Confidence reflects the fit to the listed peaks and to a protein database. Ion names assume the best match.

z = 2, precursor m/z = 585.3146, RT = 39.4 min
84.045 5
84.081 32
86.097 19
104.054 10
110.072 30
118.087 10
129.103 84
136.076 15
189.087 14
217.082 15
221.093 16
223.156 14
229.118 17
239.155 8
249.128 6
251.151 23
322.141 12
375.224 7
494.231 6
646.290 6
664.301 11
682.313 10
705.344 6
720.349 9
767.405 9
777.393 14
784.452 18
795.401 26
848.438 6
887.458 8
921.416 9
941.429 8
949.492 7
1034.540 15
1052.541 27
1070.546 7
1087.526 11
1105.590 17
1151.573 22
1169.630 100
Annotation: y1+ 118.087, y3+ 375.224, b2+ 251.151, b4+ 494.231, b6+ 682.313, b7+ 795.401, b9+ 1052.541, y2-H2O+ 229.118, b6-H2O+ 664.301, b7-H2O+ 777.393, b9-H2O+ 1034.540, a2+ 223.156, a7+ 767.405, imm. E-H2O 84.045, imm. K-NH3 84.081, imm. L/I 86.097, imm. H 110.072
Suggested sequence: HLQDSTLKEV - secure
Monoisotopic mass: 1168.6088 Da
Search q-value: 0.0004
Species: Homo sapiens
Order not shown by the fragments: H1-L2, Q3-D4, S5-T6, K8-E9

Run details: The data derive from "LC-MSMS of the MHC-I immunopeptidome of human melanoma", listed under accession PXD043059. Biological source: Homo sapiens. Conditions of this sample: extract: MHC class I immunoprecipitated peptides. Keep in mind that nobody digested this sample with a protease before measuring it. Recorded on orbitrap.